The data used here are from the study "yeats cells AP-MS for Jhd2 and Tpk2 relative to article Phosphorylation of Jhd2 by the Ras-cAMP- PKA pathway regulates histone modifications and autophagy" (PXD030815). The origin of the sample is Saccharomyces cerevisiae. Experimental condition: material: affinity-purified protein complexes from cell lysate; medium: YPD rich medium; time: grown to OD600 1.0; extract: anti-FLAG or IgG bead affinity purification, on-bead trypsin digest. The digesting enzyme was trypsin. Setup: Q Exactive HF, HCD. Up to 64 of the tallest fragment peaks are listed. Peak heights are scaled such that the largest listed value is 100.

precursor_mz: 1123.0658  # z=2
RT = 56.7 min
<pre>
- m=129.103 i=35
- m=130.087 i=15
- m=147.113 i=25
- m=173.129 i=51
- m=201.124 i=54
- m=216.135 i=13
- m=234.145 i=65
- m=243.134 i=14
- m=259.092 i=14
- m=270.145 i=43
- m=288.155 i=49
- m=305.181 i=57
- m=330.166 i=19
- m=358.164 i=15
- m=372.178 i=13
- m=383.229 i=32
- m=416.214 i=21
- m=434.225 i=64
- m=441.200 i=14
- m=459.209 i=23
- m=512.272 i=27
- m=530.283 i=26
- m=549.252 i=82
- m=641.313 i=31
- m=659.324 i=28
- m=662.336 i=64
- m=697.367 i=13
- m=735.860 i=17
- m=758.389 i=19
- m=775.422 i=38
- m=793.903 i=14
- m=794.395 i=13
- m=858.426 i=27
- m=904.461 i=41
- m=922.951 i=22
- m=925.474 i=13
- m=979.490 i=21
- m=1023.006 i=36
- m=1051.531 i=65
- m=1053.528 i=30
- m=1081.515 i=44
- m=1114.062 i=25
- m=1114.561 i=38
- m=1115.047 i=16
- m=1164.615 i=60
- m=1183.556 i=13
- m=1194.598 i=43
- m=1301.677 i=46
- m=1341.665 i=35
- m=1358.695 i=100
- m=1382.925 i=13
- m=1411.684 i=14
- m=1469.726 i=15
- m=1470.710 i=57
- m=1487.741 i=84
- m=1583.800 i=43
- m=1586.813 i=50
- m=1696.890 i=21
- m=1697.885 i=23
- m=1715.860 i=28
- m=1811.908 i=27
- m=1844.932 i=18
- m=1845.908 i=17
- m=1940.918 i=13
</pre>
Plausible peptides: {"SLSLEEVEGHLFEIIDEASK": "confident"}
Calculated monoisotopic mass: 2244.1162 Da
Error: +0.4 ppm
Bonds covered: 18 of 19
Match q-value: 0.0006
Organism: Saccharomyces cerevisiae
Observed mass: 2244.117 Da
Stretches of unproven order: S1-L2
Fragment ions: 147.113 (y1 +K), 234.145 (y2 +S), 305.181 (y3 +A), 434.225 (y4 +E), 549.252 (y5 +D), 662.336 (y6 +I), 775.422 (y7 +I), 904.461 (y8 +E), 1051.531 (y9 +F), 1164.615 (y10 +L), 1301.677 (y11 +H), 1358.695 (y12 +G), 1487.741 (y13 +E), 1586.813 (y14 +V), 793.903 (y14++), 1715.860 (y15 +E), 858.426 (y15++), 922.951 (y16++ +E), 979.490 (y17++ +L), 1023.006 (y18++ +S), 201.124 (b2 +SL), 288.155 (b3 +S), 530.283 (b5 +LE), 659.324 (b6 +E), 758.389 (b7 +V), 1081.515 (b10 +EGH), 1194.598 (b11 +L), 1341.665 (b12 +F), 1470.710 (b13 +E), 735.860 (b13++), 1583.800 (b14 +I), 1696.890 (b15 +I), 1811.908 (b16 +D), 129.103 (y1-H2O), 130.087 (y1-NH3), 216.135 (y2-H2O), 416.214 (y4-H2O), 1469.726 (y13-H2O), 270.145 (b3-H2O), 383.229 (b4-H2O), 512.272 (b5-H2O), 641.313 (b6-H2O), 173.129 (a2), 1053.528 (a10), 1114.062 (precursor-H2O++), 1114.561 (precursor-NH3++), 243.134 (int(LE)), 259.092 (int(EE)), 330.166 (int(SLE)), 372.178 (int(LEE)), 459.209 (int(SLEE)), 1697.885 (b15 13C)